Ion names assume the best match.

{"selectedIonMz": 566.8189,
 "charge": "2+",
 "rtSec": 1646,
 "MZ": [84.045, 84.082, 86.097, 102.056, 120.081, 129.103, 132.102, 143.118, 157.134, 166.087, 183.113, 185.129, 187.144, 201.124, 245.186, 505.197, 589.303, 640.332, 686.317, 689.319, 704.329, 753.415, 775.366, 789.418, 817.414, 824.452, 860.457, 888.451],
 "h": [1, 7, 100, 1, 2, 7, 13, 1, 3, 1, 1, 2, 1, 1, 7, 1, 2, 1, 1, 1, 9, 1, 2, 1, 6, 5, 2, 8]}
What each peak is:
- 86.10: imm(L/I)
- 132.10: y1
- 704.33: b6
- 888.45: b8
- 245.19: y2
- 84.08: imm(K-NH3)
- 817.41: b7
- 824.45: b8-CH4SO
- 157.13: internal IA-CO
- 589.30: b5
- 185.13: internal IA
- 860.46: a8
- 753.42: b7-CH4SO
- 789.42: a7
- 640.33: b6-CH4SO
- 84.05: imm(E-H2O)
- 102.06: imm(E)
- 183.11: b2-NH3
- 686.32: b6-H2O
- 505.20: internal M[+15.9949]LED
ID: KAM[+15.9949]LEDIAIL (0.99)
Formula: C50H89N11O16S
Precursor error: +2.0 ppm
Matched intensity: 91%
Backbone bonds with an ion: 5 of 9
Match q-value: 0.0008
From protein: Chaperonin GroEL (groEL, A0A0K2G9S5)
Position in protein: 285-294
Species: Nitrospira moscoviensis
Neutral mass: 1131.623 Da
Specificity: one end was not made by the enzyme

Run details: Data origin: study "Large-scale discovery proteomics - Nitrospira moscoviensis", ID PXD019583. In terms of species, the sample is from Nitrospira moscoviensis. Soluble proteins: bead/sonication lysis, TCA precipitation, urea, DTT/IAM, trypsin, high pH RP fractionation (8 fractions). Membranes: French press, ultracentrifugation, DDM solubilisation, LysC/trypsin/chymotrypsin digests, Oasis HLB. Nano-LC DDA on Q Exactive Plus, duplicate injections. Conditions of this sample: strain: M-1; genome: NZ_CP011801.1; material: cells; medium: NOB mineral salts medium with nitrite; setting: membrane bioreactor, steady state; extract: membrane protein fraction (DDM solubilised). The sample was digested using chymotrypsin.